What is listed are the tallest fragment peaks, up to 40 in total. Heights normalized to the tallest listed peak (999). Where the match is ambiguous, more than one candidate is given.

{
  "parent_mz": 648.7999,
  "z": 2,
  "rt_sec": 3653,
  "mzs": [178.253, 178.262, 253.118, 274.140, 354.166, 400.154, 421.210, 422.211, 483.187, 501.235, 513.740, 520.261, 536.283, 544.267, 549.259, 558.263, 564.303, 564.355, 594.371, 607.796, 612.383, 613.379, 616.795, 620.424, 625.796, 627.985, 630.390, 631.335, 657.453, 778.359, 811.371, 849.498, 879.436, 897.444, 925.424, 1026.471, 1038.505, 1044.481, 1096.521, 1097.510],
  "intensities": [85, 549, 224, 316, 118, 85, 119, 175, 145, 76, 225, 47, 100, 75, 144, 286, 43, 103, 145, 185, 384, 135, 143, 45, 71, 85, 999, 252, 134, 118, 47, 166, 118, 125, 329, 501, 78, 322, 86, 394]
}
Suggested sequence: EEIFQHLM[+15.9949]AY, probability 0.99
PTMs: oxidation on M8
Formula: C59H85N13O18S
Error: -0.3 ppm
Backbone bonds with an ion: 6 of 9
Source protein: Interferon-induced GTP-binding protein Mx1 (MX1, P20591)
Taxon: Homo sapiens
Neutral mass: 1295.585 Da
Stretches of unproven order: Q5-L7
Fragment ions: y2 at 253.12 | b3-H2O at 354.17 | y3 at 400.15 | b4-H2O at 501.24 | b8-H2O²⁺ at 513.74 | b9-H2O²⁺ at 549.26 | b9²⁺ at 558.26 | y6 at 778.36 | b7-H2O at 879.44 | b7 at 897.44 | y7 at 925.42 | b8-H2O at 1026.47 | y8 at 1038.51 | b8 at 1044.48 | b9-H2O at 1097.51

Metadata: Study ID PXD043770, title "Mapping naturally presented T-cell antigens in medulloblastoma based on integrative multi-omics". The biological source of the sample is Homo sapiens. Recorded for this sample: material: brain tumor tissue; clinical group: medulloblastoma; extract: HLA class I immunoprecipitation (W6/32). The peptides under study were measured in the absence of a protease digestion step. Tandem mass spectra were obtained on Orbitrap Fusion Lumos by means of CID fragmentation.